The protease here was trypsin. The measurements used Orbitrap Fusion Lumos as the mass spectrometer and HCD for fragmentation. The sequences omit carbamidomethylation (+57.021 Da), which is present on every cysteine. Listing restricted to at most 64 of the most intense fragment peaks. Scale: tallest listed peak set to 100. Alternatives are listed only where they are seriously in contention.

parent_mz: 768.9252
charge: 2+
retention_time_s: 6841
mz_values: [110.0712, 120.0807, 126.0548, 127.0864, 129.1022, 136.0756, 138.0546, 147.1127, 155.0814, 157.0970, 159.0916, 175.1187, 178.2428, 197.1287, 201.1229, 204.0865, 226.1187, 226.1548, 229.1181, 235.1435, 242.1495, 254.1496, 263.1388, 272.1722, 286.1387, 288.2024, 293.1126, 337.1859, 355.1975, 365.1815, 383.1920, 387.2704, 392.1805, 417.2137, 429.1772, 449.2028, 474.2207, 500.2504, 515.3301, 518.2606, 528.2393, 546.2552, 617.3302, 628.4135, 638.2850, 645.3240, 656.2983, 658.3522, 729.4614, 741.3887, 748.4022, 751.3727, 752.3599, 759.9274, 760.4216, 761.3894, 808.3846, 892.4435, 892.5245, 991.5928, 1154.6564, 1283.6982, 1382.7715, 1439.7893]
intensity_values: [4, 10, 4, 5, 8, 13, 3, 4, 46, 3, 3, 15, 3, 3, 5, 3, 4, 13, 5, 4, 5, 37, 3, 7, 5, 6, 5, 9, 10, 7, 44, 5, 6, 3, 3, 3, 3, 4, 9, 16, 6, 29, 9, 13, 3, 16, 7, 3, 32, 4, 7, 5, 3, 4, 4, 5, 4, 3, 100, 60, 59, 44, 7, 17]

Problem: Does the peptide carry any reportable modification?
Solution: None to report.

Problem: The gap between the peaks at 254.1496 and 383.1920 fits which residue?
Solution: The step is 129.0424; glutamate (E) has residue mass 129.0426 and matches it.

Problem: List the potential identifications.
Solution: PGVEYVYTIQVLR (confident, 99%)

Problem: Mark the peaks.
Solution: [(127.0864, "a2+"), (129.1022, "int(GV-CO)"), (136.0756, "imm. Y"), (155.0814, "b2+"), (157.0970, "int(GV)"), (175.1187, "y1+"), (201.1229, "int(VE-CO)"), (226.1548, "a3+"), (229.1181, "int(VE)"), (235.1435, "int(YV-CO)"), (242.1495, "int(IQ)"), (254.1496, "b3+"), (263.1388, "int(YV)"), (286.1387, "int(GVE)"), (288.2024, "y2+"), (293.1126, "int(EY)"), (355.1975, "a4+"), (365.1815, "b4-H2O+"), (383.1920, "b4+"), (387.2704, "y3+"), (392.1805, "int(VEY)"), (449.2028, "int(GVEY)"), (515.3301, "y4+"), (518.2606, "a5+"), (528.2393, "b5-H2O+"), (546.2552, "b5+"), (617.3302, "a6+"), (628.4135, "y5+"), (645.3240, "b6+"), (729.4614, "y6+"), (808.3846, "b7+"), (892.5245, "y7+"), (991.5928, "y8+"), (1154.6564, "y9+"), (1283.6982, "y10+"), (1382.7715, "y11+"), (1439.7893, "y12+")]

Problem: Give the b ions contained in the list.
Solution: b2, b3, b4, b5, b6 and b7.